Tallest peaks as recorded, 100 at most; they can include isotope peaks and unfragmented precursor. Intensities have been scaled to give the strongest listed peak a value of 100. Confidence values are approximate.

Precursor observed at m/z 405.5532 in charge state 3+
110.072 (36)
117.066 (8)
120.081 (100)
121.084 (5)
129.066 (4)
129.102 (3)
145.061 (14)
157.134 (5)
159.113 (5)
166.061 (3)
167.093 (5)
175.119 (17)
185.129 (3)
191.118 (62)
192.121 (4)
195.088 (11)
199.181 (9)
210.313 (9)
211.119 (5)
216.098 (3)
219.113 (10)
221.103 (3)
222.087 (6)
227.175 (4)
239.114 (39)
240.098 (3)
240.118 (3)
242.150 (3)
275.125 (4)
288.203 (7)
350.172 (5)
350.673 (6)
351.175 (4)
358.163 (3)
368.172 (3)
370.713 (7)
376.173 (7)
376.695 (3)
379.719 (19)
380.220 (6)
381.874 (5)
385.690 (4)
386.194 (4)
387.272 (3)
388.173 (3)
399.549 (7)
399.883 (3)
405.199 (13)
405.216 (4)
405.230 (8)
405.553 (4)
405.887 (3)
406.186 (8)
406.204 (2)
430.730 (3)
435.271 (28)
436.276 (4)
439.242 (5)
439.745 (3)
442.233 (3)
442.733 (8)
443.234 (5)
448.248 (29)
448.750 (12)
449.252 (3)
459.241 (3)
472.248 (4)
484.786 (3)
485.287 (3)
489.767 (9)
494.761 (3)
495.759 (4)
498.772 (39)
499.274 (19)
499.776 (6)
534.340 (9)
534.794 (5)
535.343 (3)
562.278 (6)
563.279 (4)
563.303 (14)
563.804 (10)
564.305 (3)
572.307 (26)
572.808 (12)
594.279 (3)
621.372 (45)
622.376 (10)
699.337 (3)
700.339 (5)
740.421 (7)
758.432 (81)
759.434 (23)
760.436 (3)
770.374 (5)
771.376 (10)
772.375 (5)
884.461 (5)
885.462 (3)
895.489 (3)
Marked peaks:
- imm(H), 110.07
- imm(F), 120.08
- imm(F) isotope, 121.08
- y1, 175.12
- a2, 191.12
- a2 isotope, 192.12
- TH-CO internal, 211.12
- b2, 219.11
- TH-H2O internal, 221.10
- TH internal, 239.11
- TH internal isotope, 240.12
- HH internal, 275.13
- y2, 288.20
- THH-H2O internal, 358.16
- y6-H2O++, 370.71
- THH internal, 376.17
- y6++, 379.72
- y6++ isotope, 380.22
- y9+++, 381.87
- p-H2O+++, 399.55
- p-H2O+++ isotope, 399.88
- p+++, 405.55
- p+++ isotope, 405.89
- y3, 435.27
- y3 isotope, 436.28
- y7-H2O++, 439.24
- y7-H2O++ isotope, 439.75
- y7++, 448.25
- y7++ isotope, 448.75
- y7++ 2nd isotope, 449.25
- y8-H2O++, 489.77
- y8++, 498.77
- y8++ isotope, 499.27
- y8++ 2nd isotope, 499.78
- y4, 534.34
- y4 isotope, 535.34
- y9-H2O++, 563.30
- y9-H2O++ isotope, 563.80
- y9-H2O++ 2nd isotope, 564.31
- y9++, 572.31
- y9++ isotope, 572.81
- b5, 594.28
- y5, 621.37
- y5 isotope, 622.38
- y6-H2O, 740.42
- y6, 758.43
- y6 isotope, 759.43
- y6 2nd isotope, 760.44
- y7, 895.49
Rank 1: AFTHHSVFIR
Estimated confidence: 0.99
Alternatives: none in contention
Chemical formula: C57H83N17O13
Precursor mass error: +1.8 ppm
Explained intensity: 75%
Bond coverage: 9 of 9
Organism: Homo sapiens
Precursor neutral mass: 1213.638 Da

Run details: Sample source (organism): Homo sapiens. Recorded for this sample: strain: U2OS; material: cells; method: Q Exactive HF; fraction: F6. The protein sample was treated with trypsin for digestion. The data were collected using HCD fragmentation.